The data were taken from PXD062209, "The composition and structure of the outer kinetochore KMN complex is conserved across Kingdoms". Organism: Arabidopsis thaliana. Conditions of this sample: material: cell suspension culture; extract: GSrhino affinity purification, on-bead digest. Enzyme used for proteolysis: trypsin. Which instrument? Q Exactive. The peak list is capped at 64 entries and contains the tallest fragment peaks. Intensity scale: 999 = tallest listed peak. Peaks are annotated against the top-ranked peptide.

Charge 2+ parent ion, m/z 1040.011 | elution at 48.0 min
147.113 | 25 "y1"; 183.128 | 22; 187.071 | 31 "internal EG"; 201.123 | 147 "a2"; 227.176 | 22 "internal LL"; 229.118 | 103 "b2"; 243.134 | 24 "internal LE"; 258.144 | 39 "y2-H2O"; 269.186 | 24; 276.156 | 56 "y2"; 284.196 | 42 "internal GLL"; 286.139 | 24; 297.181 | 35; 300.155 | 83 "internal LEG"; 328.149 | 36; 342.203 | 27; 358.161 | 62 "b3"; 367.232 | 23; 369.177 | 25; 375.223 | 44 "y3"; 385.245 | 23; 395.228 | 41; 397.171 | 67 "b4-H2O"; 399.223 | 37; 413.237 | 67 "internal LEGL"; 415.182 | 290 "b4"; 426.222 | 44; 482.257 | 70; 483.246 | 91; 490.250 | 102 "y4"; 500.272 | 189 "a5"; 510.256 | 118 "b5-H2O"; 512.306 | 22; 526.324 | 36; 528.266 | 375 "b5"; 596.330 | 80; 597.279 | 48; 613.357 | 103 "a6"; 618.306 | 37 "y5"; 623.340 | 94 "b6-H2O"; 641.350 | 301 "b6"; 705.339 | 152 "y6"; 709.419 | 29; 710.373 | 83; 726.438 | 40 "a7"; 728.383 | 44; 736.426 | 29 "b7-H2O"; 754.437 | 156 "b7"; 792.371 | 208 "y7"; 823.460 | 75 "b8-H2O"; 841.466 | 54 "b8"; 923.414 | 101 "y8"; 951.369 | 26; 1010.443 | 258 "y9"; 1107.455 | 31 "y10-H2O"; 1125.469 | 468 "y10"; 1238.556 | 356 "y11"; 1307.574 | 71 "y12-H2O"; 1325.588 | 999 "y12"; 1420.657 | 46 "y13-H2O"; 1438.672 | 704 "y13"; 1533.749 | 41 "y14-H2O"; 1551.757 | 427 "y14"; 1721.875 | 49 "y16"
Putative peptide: DLEGLLLSLDSMSSQDVEK
How sure: 0.99
Molecular formula: C87H147N21O35S
Share of listed intensity explained: 88%
Cleavages seen: 17 of 18